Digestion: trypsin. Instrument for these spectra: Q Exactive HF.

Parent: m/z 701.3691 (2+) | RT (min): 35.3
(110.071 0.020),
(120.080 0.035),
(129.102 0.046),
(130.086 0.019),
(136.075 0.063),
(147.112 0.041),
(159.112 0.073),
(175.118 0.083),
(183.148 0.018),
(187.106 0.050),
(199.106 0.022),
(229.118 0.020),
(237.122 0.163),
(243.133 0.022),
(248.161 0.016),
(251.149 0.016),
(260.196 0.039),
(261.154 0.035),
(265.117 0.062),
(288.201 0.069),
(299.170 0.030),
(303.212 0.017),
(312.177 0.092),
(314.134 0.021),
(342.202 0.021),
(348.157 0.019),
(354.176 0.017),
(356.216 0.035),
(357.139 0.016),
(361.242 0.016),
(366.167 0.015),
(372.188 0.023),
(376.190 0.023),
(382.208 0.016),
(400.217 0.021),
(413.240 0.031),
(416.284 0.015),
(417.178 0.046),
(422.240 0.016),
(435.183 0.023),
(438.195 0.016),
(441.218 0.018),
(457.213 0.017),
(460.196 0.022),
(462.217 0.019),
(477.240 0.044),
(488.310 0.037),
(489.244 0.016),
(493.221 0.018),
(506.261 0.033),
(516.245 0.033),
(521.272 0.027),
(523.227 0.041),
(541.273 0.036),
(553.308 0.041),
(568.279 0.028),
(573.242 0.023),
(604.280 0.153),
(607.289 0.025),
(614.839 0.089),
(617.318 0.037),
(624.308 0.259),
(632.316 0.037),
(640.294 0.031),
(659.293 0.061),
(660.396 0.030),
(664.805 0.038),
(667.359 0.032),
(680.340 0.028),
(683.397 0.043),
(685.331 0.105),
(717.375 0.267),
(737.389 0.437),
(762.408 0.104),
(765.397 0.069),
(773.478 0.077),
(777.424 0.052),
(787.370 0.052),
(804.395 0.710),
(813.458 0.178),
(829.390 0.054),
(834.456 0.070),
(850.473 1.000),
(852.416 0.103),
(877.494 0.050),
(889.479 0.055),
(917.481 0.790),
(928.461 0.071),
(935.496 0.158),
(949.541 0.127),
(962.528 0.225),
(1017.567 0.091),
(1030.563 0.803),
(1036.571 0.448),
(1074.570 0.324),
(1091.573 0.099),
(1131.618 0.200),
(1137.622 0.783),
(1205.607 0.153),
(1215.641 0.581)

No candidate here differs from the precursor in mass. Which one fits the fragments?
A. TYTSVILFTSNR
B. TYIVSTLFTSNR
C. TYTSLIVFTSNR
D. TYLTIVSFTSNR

(A)
Count the b and y ions that match: 11 for A, 7 for B, 9 for C and 6 for D.

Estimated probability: 0.99
Interpreted peaks: 120.080 immonium F | 136.075 immonium Y | 175.118 y(1) | 237.122 a(2) | 265.117 b(2) | 348.157 b(3)-H2O | 366.167 b(3) | 376.190 y(3) | 435.183 b(4)-H2O | 477.240 y(4) | 624.308 y(5) | 737.389 y(6) | 850.473 y(7) | 949.541 y(8) | 1036.571 y(9) | 1137.622 y(10)